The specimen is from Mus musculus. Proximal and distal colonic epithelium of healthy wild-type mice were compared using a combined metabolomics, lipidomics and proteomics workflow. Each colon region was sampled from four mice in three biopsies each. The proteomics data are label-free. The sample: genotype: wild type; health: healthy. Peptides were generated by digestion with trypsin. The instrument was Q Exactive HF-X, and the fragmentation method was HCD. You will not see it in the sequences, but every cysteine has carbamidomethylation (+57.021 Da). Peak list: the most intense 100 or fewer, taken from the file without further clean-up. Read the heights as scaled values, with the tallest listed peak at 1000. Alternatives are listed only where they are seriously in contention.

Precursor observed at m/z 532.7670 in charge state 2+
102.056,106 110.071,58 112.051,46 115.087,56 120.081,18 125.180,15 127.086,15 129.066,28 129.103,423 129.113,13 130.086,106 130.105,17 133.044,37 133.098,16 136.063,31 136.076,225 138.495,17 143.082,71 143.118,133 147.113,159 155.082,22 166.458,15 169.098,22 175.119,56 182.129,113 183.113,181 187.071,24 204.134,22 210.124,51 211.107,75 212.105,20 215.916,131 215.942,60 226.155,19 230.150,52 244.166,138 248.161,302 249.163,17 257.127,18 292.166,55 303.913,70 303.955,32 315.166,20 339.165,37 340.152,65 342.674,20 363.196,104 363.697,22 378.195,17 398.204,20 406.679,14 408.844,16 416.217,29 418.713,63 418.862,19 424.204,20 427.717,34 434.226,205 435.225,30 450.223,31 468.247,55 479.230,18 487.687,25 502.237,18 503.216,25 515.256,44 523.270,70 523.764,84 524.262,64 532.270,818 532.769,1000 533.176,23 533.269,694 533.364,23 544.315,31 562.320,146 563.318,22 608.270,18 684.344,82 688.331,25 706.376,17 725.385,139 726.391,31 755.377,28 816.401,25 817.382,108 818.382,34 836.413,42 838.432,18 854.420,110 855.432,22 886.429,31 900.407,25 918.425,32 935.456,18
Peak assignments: y1 +K = 147.113, y4 +ESA = 434.226, y5 +K = 562.320, y6 +Y = 725.385, y6++ = 363.196, b3 +(pyro)-QDI = 340.152, b4 +Y = 503.216, b8 = 918.425, y1-H2O = 129.103, y1-NH3 = 130.086, y4-H2O = 416.217, y5-H2O = 544.315, y8-H2O++ = 468.247, b8-H2O = 900.407, precursor-H2O++ = 523.764, precursor++ = 532.769, Imm-E = 102.056, Imm-Y = 136.076, y1-H2O isotope = 130.105, y6++ isotope = 363.697, y4 isotope = 435.225, precursor-H2O++ isotope = 524.262, precursor++ isotope = 533.269, y5 isotope = 563.318, y6 isotope = 726.391
Candidate: (pyro)-QDIYKESAK 95%
Mods: cyclisation to pyroglutamate on the N-terminus
Elemental formula: C47H73N11O17
Calculated monoisotopic mass: 1063.5186 Da
Bond coverage: 4 of 8
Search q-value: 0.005
Precursor neutral mass: 1063.519 Da